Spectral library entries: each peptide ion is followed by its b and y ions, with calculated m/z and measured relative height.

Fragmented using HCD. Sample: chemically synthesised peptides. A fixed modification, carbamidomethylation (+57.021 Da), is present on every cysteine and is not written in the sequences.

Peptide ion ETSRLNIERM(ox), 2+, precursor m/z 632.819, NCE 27
166.053/34% = y1
231.098/12% = b2
322.154/33% = y2
451.197/14% = y3
474.231/11% = b4
550.296/100% = b9++
564.281/10% = y4
568.298/96% = y9++
587.315/83% = b5
678.324/24% = y5
701.358/14% = b6
791.408/41% = y6
814.442/27% = b7
943.484/66% = b8

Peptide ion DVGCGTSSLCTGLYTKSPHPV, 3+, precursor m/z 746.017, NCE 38
118.086/2% = y1
215.103/40% = b2
215.139/100% = y2
272.124/12% = b3
352.198/19% = y3
449.251/19% = y4
489.176/2% = b5
536.283/15% = y5
664.378/11% = y6
680.340/5% = y12++
765.425/15% = y7
823.914/2% = y15++
928.489/16% = y8
1041.573/5% = y9
1098.594/11% = y10
1199.642/8% = y11
1359.673/4% = y12

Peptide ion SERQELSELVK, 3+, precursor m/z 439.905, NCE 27
147.113/16% = y1
187.095/1% = b3++
217.082/17% = b2
246.181/16% = y2
251.124/6% = b4++
288.174/4% = y5++
315.646/19% = b5++
344.716/2% = y6++
359.265/16% = y3
372.188/4% = b6++
373.183/6% = b3
415.704/3% = b7++
480.225/1% = b8++
488.308/17% = y4
501.242/15% = b4
551.317/32% = y9++
575.340/100% = y5
615.838/15% = y10++
630.284/72% = b5
688.424/20% = y6
743.368/10% = b6
817.467/3% = y7
945.525/1% = y8
959.443/4% = b8
1072.527/2% = b9

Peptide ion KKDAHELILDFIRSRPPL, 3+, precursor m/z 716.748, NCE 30
129.102/48% = b2++
132.102/4% = y1
229.155/5% = y2
257.197/12% = b2
326.207/17% = y3
372.224/11% = b3
411.727/2% = b7++
443.261/8% = b4
468.269/7% = b8++
493.301/63% = y8++
524.811/2% = b9++
550.814/2% = y9++
569.341/15% = y5
580.320/10% = b5
582.325/4% = b10++
607.356/5% = y10++
663.898/10% = y11++
709.363/6% = b6
712.401/3% = b12++
720.440/28% = y12++
784.962/39% = y13++
790.451/2% = b13++
822.447/5% = b7
853.491/48% = y14++
889.010/53% = y15++
912.018/4% = b15++
935.531/3% = b8
946.523/100% = y16++
985.594/3% = y8
1010.571/37% = y17++
1163.642/9% = b10

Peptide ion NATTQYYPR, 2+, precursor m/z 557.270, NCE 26
175.119/4% = y1
186.087/39% = b2
272.172/30% = y2
287.135/13% = b3
363.682/3% = y5++
388.183/2% = b4
414.206/6% = y6++
435.235/25% = y3
464.730/5% = y7++
500.248/2% = y8++
516.241/2% = b5
598.298/42% = y4
679.305/3% = b6
726.357/43% = y5
827.405/80% = y6
842.368/2% = b7
928.452/100% = y7
999.489/3% = y8